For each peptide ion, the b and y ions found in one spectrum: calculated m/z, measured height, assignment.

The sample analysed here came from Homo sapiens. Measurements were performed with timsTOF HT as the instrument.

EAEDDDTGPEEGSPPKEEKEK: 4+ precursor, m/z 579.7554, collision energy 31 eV
492.77 50.3 y8++
629.32 51.0 y11++
662.34 24.5 y5+
675.21 60.6 b6+
693.84 74.2 y12++
742.37 47.1 y13++
770.88 37.4 y14++
833.28 48.4 b8+
887.48 49.0 y7+
984.54 100.0 y8+

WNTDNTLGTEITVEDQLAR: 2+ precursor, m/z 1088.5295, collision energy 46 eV
487.30 35.4 y4+
731.37 62.7 y6+
732.29 100.0 b6+
830.44 47.3 y7+
931.48 25.5 y8+
1331.68 32.7 y12+

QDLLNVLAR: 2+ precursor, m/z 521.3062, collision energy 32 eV
357.18 100.0 b3+
458.31 71.1 y4+
572.35 84.5 y5+
685.44 47.2 y6+
798.52 90.1 y7+
913.55 30.3 y8+

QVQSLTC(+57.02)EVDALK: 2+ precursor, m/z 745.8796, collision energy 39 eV
228.13 19.2 b2+
260.20 45.6 y2+
331.23 82.4 y3+
356.19 32.1 b3+
446.26 27.0 y4+
545.33 80.3 y5+
657.36 30.6 b6+
674.37 46.6 y6+
817.39 15.0 b7+
834.40 47.7 y7+
935.45 100.0 y8+
1048.53 23.8 y9+
1135.57 41.5 y10+
1263.62 35.2 y11+

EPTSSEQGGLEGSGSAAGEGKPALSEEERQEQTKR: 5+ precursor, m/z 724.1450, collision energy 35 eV
631.26 31.4 b6+
850.93 100.0 y14++
873.36 24.7 b9+
943.49 60.3 y16++
986.44 62.9 b10+
1036.52 38.7 y18++
1072.04 38.1 y19++
1115.49 22.7 b11+

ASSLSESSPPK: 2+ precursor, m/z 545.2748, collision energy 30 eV
341.22 37.0 y3+
359.19 100.0 b4+
428.25 37.0 y4+
515.28 27.4 y5+
644.32 59.6 y6+
731.36 32.2 y7+
931.47 48.6 y9+
1018.51 34.3 y10+

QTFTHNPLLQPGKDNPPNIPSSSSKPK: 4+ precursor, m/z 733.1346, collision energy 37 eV
409.22 57.7 y8++
546.32 25.4 y5+
633.36 100.0 y6+
676.86 24.3 y13++
720.39 29.1 y7+
729.33 28.6 b6+
734.38 36.5 y14++
817.44 60.8 y8+
846.43 34.4 b15++
875.46 32.3 y17++
930.53 30.7 y9+
939.47 25.4 b8+
939.49 40.7 y18++
996.03 57.7 y19++
1000.50 36.5 b18++
1052.55 20.6 b9+
1057.04 41.8 b19++
1180.61 78.3 b10+
1238.67 46.0 y12+

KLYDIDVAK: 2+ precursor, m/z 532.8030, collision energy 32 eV
242.19 40.9 b2+
317.22 24.9 y3+
405.25 14.3 b3+
432.25 21.1 y4+
520.28 48.6 b4+
545.33 30.0 y5+
633.36 16.6 b5+
660.36 25.7 y6+
748.39 36.6 b6+
823.42 100.0 y7+
847.46 26.9 b7+
918.49 25.1 b8+
936.50 50.9 y8+

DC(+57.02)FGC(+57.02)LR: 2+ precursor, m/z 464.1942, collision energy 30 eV
276.06 33.0 b2+
288.20 30.2 y2+
423.13 33.0 b3+
448.23 41.7 y3+
505.26 100.0 y4+
652.32 77.5 y5+
812.35 12.3 y6+